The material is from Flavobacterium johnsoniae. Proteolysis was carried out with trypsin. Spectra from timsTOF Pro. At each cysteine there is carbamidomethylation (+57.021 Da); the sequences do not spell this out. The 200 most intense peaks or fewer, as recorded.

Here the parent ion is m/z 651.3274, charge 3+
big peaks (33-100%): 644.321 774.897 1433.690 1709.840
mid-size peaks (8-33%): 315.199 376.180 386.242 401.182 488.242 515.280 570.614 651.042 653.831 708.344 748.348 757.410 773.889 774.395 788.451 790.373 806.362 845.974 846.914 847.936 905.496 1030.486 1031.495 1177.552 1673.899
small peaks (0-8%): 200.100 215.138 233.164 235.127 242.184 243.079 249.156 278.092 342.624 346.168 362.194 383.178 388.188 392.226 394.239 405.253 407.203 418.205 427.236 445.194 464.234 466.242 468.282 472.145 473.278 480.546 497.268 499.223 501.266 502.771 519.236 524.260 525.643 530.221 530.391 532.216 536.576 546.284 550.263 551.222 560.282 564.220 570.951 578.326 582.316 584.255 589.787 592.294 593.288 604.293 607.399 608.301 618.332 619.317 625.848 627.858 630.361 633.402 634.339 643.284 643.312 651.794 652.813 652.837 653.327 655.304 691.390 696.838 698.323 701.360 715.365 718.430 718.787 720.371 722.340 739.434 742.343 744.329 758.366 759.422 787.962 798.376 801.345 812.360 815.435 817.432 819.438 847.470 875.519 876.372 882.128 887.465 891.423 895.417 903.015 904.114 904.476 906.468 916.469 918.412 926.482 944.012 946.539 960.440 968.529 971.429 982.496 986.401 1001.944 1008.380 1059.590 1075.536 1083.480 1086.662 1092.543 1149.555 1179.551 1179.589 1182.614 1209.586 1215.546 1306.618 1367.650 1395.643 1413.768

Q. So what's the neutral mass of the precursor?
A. In daltons, 1950.960, from (m/z − 1.00728) × 3.

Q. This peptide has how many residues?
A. Peptide length = 16 residues.

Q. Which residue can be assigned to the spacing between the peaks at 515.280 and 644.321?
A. Difference 129.041, in line with glutamate (E) (residue mass 129.043).

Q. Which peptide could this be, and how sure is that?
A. ELYIEREDFLEEAPAK
Confidence: 99%

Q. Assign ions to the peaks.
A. y(3) = 315.199, y(4) = 386.242, y(5) = 515.280, y(6) = 644.321, y(7) = 757.410, y(8) = 904.476, y(12) = 1433.690, y(13)++ = 773.889, y(14) = 1709.840, y(14)+++ = 570.614, y(5)-H2O = 497.268, y(8)-NH3 = 887.465, y(12)-H2O++ = 708.344, y(14)-NH3++ = 846.914, b(3)-H2O = 388.188, b(4)-H2O = 501.266, b(8)-H2O = 1030.486, b(9)-H2O = 1177.552, a(2) = 215.138, int(ERED) = 530.221, y(14)+++ 13C = 570.951, y(13)++ 13C = 774.395, b(8)-H2O 13C = 1031.495